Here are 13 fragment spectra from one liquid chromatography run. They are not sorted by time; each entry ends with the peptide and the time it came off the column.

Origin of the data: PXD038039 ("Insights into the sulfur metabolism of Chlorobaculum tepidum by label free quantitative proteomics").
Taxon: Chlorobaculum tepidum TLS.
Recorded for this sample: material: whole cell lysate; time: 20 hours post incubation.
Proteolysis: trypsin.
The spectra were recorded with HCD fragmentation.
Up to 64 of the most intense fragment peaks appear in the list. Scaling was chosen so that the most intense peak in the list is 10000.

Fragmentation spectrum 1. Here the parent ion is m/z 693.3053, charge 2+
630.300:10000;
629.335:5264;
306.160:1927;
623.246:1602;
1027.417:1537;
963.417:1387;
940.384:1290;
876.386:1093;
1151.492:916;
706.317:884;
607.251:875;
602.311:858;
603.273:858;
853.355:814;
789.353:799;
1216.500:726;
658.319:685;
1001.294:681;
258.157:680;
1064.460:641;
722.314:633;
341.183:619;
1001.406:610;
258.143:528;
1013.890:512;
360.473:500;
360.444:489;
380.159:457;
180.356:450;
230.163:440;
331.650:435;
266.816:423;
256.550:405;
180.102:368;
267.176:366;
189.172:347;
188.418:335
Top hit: VASTSSM[+15.9949]VGEDMR, 85% or VASTSSMVGEDM[+15.9949]R, 10%
The fragments leave the site open.
Interpreted peaks, taking the likeliest candidate: 258.143 is b3, 306.160 is y2, 341.183 is b4-H2O, 607.251 is y5, 706.317 is y6, 789.353 is y7-CH4SO, 853.355 is y7, 876.386 is y8-CH4SO, 940.384 is y8, 963.417 is y9-CH4SO, 1027.417 is y9, 1064.460 is y10-CH4SO, 1151.492 is y11-CH4SO
RT: 56.1 min

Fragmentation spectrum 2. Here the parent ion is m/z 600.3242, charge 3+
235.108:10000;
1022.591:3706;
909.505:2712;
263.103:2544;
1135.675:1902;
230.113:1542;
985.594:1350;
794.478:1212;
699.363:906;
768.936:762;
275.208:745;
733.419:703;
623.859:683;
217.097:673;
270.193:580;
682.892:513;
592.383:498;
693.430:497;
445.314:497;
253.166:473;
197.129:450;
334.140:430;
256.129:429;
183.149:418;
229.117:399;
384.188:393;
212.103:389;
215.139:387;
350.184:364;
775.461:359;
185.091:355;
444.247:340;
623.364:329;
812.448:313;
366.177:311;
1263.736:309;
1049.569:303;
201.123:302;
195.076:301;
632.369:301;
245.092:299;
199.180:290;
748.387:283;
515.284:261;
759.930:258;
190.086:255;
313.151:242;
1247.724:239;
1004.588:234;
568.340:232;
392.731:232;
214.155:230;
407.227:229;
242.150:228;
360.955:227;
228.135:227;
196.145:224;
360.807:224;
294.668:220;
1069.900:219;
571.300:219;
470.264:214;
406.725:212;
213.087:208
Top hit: DFATTQILDTTFGIKK, 99%
Interpreted peaks: 201.123 is int. LD-CO, 212.103 is int. TQ-H2O, 214.155 is int. QI-CO, 229.117 is int. LD, 230.113 is int. TQ, 235.108 is a2, 242.150 is int. QI, 245.092 is b2-H2O, 263.103 is b2, 275.208 is y2, 334.140 is b3, 444.247 is int. TTQI, 445.314 is y4, 470.264 is int. QILD, 568.340 is y10++, 592.383 is y5, 623.364 is y11-H2O++, 623.859 is y11-NH3++, 632.369 is y11++, 682.892 is y12++, 693.430 is y6, 733.419 is y13++, 759.930 is y14-H2O++, 768.936 is y14++, 794.478 is y7, 909.505 is y8, 1004.588 is y9-H2O, 1022.591 is y9, 1135.675 is y10, 1263.736 is y11
Likely also present: LRPGM[+15.9949]QIPLSELVTVK/3 at m/z 599.68, with 270.193 is b2, 571.300 is b5, 699.363 is b6, 775.461 is y7, 812.448 is b7, 985.594 is y9
RT: 148.0 min

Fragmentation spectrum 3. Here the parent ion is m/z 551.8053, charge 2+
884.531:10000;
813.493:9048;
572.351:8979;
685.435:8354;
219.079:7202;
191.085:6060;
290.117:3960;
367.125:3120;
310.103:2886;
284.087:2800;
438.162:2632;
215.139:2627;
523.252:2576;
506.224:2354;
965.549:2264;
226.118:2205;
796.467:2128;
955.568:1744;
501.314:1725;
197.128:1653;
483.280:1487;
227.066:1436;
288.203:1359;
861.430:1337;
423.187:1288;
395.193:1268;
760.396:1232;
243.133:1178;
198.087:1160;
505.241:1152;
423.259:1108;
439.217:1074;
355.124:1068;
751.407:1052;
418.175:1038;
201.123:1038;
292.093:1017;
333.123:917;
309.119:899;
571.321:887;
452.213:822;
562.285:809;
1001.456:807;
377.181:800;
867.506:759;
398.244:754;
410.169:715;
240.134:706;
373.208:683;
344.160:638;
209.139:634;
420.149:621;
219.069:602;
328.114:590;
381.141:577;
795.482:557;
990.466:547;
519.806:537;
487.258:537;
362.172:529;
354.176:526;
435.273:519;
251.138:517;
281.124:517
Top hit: M[+15.9949]AAQIANVLR, 99%
Interpreted peaks: 191.085 is a2, 219.079 is b2, 226.118 is b3-CH4SO, 288.203 is y2, 290.117 is b3, 354.176 is b4-CH4SO, 418.175 is b4, 501.314 is y4, 519.806 is parent-CH4SO++, 572.351 is y5, 685.435 is y6, 751.407 is b8-CH4SO, 796.467 is y7-NH3, 813.493 is y7, 867.506 is y8-NH3, 884.531 is y8, 955.568 is y9
RT: 96.7 min

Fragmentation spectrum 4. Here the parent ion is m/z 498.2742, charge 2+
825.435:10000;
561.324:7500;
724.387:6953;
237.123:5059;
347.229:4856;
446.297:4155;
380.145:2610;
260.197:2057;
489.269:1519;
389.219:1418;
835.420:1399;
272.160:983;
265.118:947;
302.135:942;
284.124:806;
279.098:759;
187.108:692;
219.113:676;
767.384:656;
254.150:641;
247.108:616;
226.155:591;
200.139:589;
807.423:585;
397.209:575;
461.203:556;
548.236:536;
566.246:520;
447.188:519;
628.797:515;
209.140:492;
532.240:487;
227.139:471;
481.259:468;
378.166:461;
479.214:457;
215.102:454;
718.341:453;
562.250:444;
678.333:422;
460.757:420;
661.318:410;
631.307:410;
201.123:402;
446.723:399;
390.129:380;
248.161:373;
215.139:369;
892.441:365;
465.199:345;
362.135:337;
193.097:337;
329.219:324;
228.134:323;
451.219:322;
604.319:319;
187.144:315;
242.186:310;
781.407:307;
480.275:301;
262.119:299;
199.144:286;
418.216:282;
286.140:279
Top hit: GLTYDVSLK, 99%
Interpreted peaks: 187.108 is int. VS, 201.123 is int. SL, 215.102 is int. DV, 215.139 is y4-NH3++, 237.123 is int. TY-CO, 242.186 is y2-H2O, 247.108 is int. TY-H2O, 254.150 is b3-H2O, 260.197 is y2, 265.118 is int. TY, 272.160 is b3, 279.098 is int. YD, 284.124 is int. DVS-H2O, 302.135 is int. DVS, 329.219 is y3-H2O, 347.229 is y3, 362.135 is int. TYD-H2O, 378.166 is int. YDV, 380.145 is int. TYD, 446.297 is y4, 460.757 is y8-H2O++, 465.199 is int. YDVS, 479.214 is int. TYDV, 489.269 is parent-H2O++, 532.240 is b5-H2O, 561.324 is y5, 631.307 is b6-H2O, 718.341 is b7-H2O, 724.387 is y6, 807.423 is y7-H2O, 825.435 is y7
RT: 93.1 min

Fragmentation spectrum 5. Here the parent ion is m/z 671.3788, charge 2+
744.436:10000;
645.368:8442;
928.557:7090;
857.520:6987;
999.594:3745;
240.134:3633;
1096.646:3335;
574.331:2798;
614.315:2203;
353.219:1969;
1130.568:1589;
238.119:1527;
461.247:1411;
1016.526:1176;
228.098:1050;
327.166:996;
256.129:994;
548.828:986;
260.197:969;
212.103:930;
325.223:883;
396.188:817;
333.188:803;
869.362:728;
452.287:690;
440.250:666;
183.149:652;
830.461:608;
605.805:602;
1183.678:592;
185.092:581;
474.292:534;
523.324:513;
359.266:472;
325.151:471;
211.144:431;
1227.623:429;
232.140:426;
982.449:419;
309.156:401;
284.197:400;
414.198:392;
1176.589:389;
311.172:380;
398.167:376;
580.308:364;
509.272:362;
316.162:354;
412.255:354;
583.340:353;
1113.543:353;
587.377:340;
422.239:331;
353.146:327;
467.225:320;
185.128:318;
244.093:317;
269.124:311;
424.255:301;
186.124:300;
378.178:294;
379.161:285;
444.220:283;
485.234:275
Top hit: ASSPAALVALQTGR, 99%
Interpreted peaks: 185.092 is int. SP, 185.128 is int. AL, 228.098 is b3-H2O, 232.140 is y2, 238.119 is int. SPA-H2O, 240.134 is int. PAA, 256.129 is int. SPA, 284.197 is int. ALV, 316.162 is y3-NH3, 325.151 is b4-H2O, 327.166 is int. SPAA, 333.188 is y3, 353.219 is int. PAAL, 396.188 is b5-H2O, 412.255 is int. VALQ, 414.198 is b5, 444.220 is y4-NH3, 452.287 is int. PAALV, 461.247 is y4, 467.225 is b6-H2O, 485.234 is b6, 523.324 is int. PAALVA, 548.828 is y11++, 574.331 is y5, 580.308 is b7-H2O, 583.340 is y12-H2O++, 645.368 is y6, 744.436 is y7, 857.520 is y8, 928.557 is y9, 999.594 is y10, 1096.646 is y11, 1183.678 is y12
Likely also present: IPNGENELDVLK/2 at m/z 670.86, with 211.144 is b2, 260.197 is y2, 359.266 is y3, 474.292 is y4, 587.377 is y5, 830.461 is y7, 982.449 is b9, 1016.526 is y9, 1130.568 is y10, 1227.623 is y11
RT: 104.4 min

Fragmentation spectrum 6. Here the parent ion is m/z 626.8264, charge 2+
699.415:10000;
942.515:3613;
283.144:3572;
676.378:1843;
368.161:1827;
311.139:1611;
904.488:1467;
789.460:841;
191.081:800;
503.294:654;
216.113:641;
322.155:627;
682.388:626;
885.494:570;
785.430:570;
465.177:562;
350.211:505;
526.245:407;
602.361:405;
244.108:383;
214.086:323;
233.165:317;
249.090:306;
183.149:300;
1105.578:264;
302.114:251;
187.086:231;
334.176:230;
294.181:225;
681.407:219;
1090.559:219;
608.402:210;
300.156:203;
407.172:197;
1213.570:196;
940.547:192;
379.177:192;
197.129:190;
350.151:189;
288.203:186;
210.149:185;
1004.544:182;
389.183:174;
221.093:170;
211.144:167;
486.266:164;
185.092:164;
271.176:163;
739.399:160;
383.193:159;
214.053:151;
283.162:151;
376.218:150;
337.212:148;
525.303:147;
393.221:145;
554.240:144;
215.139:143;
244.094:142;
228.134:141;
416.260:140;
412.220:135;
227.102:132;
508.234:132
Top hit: FYGWPVSQLR, 99%
Interpreted peaks: 197.129 is int. PV, 216.113 is int. GW-CO, 221.093 is int. YG, 244.108 is int. GW, 271.176 is y2-NH3, 283.144 is a2, 288.203 is y2, 311.139 is b2, 350.151 is b3-H2O, 350.211 is y6++, 368.161 is b3, 407.172 is int. YGW, 412.220 is int. PVSQ, 416.260 is y3, 486.266 is y4-NH3, 503.294 is y4, 525.303 is int. PVSQL, 526.245 is a4, 554.240 is b4, 602.361 is y5, 681.407 is y6-H2O, 682.388 is y6-NH3, 699.415 is y6, 885.494 is y7, 942.515 is y8, 1105.578 is y9
Likely also present: YWDLPYQIR/2 at m/z 627.32, with 465.177 is b3, 676.378 is y5, 789.460 is y6, 904.488 is y7
RT: 133.0 min

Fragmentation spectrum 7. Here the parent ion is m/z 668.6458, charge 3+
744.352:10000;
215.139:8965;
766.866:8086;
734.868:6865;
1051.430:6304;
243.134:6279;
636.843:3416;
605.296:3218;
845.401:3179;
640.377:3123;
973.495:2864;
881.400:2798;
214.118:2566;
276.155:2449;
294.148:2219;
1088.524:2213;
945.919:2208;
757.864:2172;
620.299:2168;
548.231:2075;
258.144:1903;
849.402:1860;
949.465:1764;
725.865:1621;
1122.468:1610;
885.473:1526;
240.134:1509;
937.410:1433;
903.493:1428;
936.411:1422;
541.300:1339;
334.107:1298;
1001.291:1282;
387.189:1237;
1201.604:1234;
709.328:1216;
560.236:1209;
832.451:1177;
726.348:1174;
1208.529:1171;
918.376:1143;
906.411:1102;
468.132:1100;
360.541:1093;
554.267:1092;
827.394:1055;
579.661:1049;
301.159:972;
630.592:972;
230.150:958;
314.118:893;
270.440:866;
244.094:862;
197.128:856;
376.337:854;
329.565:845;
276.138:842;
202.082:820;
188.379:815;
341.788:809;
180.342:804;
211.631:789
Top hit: IENDPSM[+15.9949]LDKTPGNAEEK, 99%
Interpreted peaks: 215.139 is a2, 230.150 is int. KT, 243.134 is b2, 244.094 is int. EN, 258.144 is y2-H2O, 276.155 is y2, 387.189 is y3-H2O, 560.236 is int. PSM[+15.9949]LD, 709.328 is y13-H2O++, 726.348 is y7-H2O, 734.868 is y14-CH4SO++, 744.352 is y7, 757.864 is y14-H2O++, 766.866 is y14++, 827.394 is y8-H2O, 845.401 is y8, 849.402 is y16-CH4SO++, 881.400 is y16++, 937.410 is y17-NH3++, 945.919 is y17++, 973.495 is y9, 1088.524 is y10, 1201.604 is y11
RT: 60.8 min

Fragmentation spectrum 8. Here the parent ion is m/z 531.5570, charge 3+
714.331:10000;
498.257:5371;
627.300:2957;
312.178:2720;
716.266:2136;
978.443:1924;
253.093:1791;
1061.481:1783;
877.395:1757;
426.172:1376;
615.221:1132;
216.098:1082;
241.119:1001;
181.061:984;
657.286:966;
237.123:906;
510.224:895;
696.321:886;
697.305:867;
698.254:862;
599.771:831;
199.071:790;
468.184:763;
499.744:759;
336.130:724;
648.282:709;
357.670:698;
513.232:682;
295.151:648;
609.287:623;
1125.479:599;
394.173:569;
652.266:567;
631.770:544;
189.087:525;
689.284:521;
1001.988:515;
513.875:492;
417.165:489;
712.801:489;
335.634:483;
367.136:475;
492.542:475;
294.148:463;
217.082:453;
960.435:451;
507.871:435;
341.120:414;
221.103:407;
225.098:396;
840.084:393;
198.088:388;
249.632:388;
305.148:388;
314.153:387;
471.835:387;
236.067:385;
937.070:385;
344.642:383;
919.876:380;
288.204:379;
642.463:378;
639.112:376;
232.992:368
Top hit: SQDHM[+15.9949]TYSEWHR, 99%
Interpreted peaks: 189.087 is int. SE-CO, 198.088 is b2-H2O, 199.071 is b2-NH3, 216.098 is b2, 217.082 is int. SE, 225.098 is int. DH-CO, 241.119 is y3-NH3++, 249.632 is y3++, 253.093 is int. DH, 295.151 is y2-NH3, 305.148 is y4-H2O++, 312.178 is y2, 314.153 is y4++, 357.670 is y5++, 468.184 is b4, 498.257 is y3, 510.224 is parent-CH4SO+++, 599.771 is y9-CH4SO++, 609.287 is y4-H2O, 615.221 is b5, 627.300 is y4, 631.770 is y9++, 652.266 is b6-CH4SO, 657.286 is y10-CH4SO++, 689.284 is y10++, 696.321 is y5-H2O, 697.305 is y5-NH3, 698.254 is b6-H2O, 714.331 is y5, 716.266 is b6, 877.395 is y6, 960.435 is y7-H2O, 978.443 is y7, 1061.481 is y8-CH4SO, 1125.479 is y8
RT: 48.6 min

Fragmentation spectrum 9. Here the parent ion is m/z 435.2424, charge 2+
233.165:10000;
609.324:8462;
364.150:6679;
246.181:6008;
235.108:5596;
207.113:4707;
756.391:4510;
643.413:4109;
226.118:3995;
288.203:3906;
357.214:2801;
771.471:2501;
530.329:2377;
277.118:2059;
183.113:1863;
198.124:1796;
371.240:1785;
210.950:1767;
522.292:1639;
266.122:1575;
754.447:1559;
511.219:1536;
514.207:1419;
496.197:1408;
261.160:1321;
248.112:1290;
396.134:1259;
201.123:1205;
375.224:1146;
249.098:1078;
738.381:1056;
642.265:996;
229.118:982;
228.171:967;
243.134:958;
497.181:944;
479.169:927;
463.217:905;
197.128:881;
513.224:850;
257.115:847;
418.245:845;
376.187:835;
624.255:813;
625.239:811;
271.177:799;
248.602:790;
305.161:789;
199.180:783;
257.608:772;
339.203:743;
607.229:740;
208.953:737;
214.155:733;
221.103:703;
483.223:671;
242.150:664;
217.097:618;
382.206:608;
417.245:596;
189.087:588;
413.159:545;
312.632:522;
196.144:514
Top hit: LFSFEVK, 99%
Interpreted peaks: 228.171 is y2-H2O, 233.165 is a2, 246.181 is y2, 261.160 is b2, 357.214 is y3-H2O, 364.150 is int. SFE, 375.224 is y3, 376.187 is int. FEV, 463.217 is int. SFEV, 511.219 is int. FSFE, 522.292 is y4, 609.324 is y5, 738.381 is y6-H2O, 756.391 is y6
RT: 114.7 min

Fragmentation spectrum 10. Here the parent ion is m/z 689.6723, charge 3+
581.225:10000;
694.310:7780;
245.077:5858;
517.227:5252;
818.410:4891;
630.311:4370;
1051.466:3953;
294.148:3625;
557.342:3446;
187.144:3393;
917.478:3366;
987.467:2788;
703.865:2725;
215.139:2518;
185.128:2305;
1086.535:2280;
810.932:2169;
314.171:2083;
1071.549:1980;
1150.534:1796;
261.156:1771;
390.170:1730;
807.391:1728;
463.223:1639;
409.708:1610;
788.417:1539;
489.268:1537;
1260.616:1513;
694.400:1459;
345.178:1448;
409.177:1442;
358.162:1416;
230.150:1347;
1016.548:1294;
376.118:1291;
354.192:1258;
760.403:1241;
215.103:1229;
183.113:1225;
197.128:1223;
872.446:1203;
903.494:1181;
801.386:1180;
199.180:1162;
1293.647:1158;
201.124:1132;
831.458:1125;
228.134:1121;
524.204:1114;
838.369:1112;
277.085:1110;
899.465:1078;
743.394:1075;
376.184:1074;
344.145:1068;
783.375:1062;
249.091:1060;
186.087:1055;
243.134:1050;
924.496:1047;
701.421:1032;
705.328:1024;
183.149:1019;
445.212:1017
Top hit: ITTM[+15.9949]LNQVVDEILGDDM[+15.9949]K, 99%
Interpreted peaks: 187.144 is a2, 197.128 is b2-H2O, 215.103 is int. VD, 215.139 is b2, 228.134 is int. LN, 230.150 is y2-CH4SO, 243.134 is int. EI, 245.077 is int. DE, 249.091 is int. TM[+15.9949], 294.148 is y2, 314.171 is int. VVD, 344.145 is int. VDE, 345.178 is y3-CH4SO, 358.162 is int. DEI, 409.177 is y3, 445.212 is b4-H2O, 463.223 is b4, 517.227 is y9-H2O++, 524.204 is y4, 581.225 is y5, 630.311 is y6-CH4SO, 694.310 is y6, 743.394 is y7-CH4SO, 801.386 is b7-NH3, 807.391 is y7, 818.410 is b7, 899.465 is b8-H2O, 917.478 is b8, 987.467 is y9-CH4SO, 1016.548 is b9, 1051.466 is y9, 1086.535 is y10-CH4SO, 1150.534 is y10, 1260.616 is b11
Likely also present: M[+15.9949]ELVGEYAGGITLIEDFAHHPTAIR/4 at m/z 689.85, with 277.085 is b2, 390.170 is b3, 557.342 is y5, 694.400 is y6, 831.458 is y7, 838.369 is b7
RT: 172.6 min

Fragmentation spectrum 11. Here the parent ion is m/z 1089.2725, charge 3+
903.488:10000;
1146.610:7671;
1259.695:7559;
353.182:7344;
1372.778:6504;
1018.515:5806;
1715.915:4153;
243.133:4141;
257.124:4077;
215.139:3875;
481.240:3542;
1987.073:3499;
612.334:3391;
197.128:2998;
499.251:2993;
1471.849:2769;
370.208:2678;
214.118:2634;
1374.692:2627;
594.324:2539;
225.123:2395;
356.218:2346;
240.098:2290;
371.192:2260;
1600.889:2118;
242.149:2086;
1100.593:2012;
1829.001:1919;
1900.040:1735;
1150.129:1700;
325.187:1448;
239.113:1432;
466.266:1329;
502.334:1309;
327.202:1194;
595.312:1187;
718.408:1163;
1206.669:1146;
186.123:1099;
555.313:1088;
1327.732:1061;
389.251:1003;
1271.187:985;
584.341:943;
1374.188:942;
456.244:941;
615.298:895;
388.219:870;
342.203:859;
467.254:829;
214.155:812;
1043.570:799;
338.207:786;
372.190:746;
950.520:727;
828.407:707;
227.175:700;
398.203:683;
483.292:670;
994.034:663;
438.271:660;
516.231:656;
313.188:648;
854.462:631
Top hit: EIQQLIEIVNVSALDEVIIKDGQSEITLR, 99%
Interpreted peaks: 186.123 is y3-H2O++, 214.118 is int. VN, 214.155 is int. IQ-CO, 215.139 is a2, 225.123 is b2-H2O, 227.175 is int. LI, 242.149 is int. IQ, 243.133 is b2, 257.124 is int. QQ, 313.188 is int. VNV, 327.202 is int. IVN, 338.207 is int. LIE-H2O, 342.203 is int. EIV, 353.182 is b3-H2O, 356.218 is int. LIE, 370.208 is int. IQQ, 371.192 is b3, 372.190 is int. NVSA, 389.251 is y3, 456.244 is int. EIVN, 481.240 is b4-H2O, 483.292 is int. IQQL, 499.251 is b4, 502.334 is y4, 584.341 is a5, 594.324 is b5-H2O, 595.312 is b5-NH3, 612.334 is b5, 718.408 is y6, 854.462 is b7, 903.488 is y8, 950.520 is y17++, 994.034 is y18++, 1018.515 is y9, 1043.570 is y19++, 1100.593 is y20++, 1146.610 is y10, 1150.129 is y21++, 1206.669 is y22++, 1259.695 is y11, 1271.187 is y23++, 1327.732 is y24++, 1372.778 is y12, 1471.849 is y13, 1600.889 is y14, 1715.915 is y15, 1829.001 is y16, 1900.040 is y17, 1987.073 is y18
RT: 185.8 min

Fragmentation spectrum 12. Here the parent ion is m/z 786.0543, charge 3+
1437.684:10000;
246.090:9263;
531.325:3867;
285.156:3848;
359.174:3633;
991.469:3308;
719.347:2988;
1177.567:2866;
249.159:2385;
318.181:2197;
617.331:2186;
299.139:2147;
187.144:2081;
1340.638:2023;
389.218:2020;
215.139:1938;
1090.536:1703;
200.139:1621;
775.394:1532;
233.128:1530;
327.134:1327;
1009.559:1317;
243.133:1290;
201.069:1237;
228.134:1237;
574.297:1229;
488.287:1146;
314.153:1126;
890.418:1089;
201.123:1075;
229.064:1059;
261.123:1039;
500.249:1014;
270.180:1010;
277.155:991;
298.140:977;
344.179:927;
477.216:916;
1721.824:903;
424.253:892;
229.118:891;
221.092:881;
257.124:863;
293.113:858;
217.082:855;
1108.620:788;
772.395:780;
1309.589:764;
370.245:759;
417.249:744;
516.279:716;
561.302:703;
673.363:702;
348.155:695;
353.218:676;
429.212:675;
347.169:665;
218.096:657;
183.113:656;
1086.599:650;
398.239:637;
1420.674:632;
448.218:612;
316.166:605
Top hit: MNIYIGNLPYSVTDEDLRDK, 99%
Interpreted peaks: 183.113 is int. VT-H2O, 200.139 is int. NI-CO, 201.123 is int. VT, 217.082 is int. TD, 218.096 is a2, 228.134 is int. NI, 229.064 is b2-NH3, 229.118 is int. DL, 233.128 is int. PY-CO, 246.090 is b2, 249.159 is int. IY-CO, 261.123 is int. PY, 277.155 is int. IY, 285.156 is int. IGN, 348.155 is int. PYS, 359.174 is b3, 398.239 is int. IGNL, 448.218 is int. YIGN, 500.249 is int. DLRD, 531.325 is y4, 719.347 is y12++, 775.394 is y6, 890.418 is y7, 991.469 is y8, 1090.536 is y9, 1177.567 is y10, 1340.638 is y11, 1437.684 is y12, 1721.824 is y15
RT: 141.7 min

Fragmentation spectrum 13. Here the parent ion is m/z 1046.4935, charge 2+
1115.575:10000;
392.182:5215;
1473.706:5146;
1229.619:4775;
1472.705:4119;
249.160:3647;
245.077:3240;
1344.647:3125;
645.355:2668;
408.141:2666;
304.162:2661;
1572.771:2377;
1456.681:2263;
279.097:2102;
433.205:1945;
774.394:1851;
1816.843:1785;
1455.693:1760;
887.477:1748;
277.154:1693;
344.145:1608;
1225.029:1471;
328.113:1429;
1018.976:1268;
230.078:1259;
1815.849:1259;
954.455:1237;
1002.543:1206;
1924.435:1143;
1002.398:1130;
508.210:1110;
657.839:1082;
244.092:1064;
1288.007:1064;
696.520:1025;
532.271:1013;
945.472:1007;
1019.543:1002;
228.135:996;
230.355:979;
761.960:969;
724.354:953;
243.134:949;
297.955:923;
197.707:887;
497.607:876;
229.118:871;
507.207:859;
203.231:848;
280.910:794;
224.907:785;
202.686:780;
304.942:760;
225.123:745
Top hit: IYDEVQDNPMLELVEER, 90%
Interpreted peaks: 225.123 is int. LE-H2O, 228.135 is int. VQ, 229.118 is int. EV, 230.078 is int. DN, 243.134 is int. LE, 244.092 is int. QD, 245.077 is int. DE, 249.160 is a2, 277.154 is b2, 279.097 is int. YD, 304.162 is y2, 344.145 is int. DEV, 392.182 is b3, 408.141 is int. YDE, 433.205 is y3, 507.207 is int. YDEV, 532.271 is y4, 645.355 is y5, 774.394 is y6, 887.477 is y7, 1115.575 is y9, 1229.619 is y10, 1344.647 is y11, 1472.705 is y12, 1473.706 is y12 iso1, 1815.849 is y15, 1816.843 is y15 iso1
RT: 156.8 min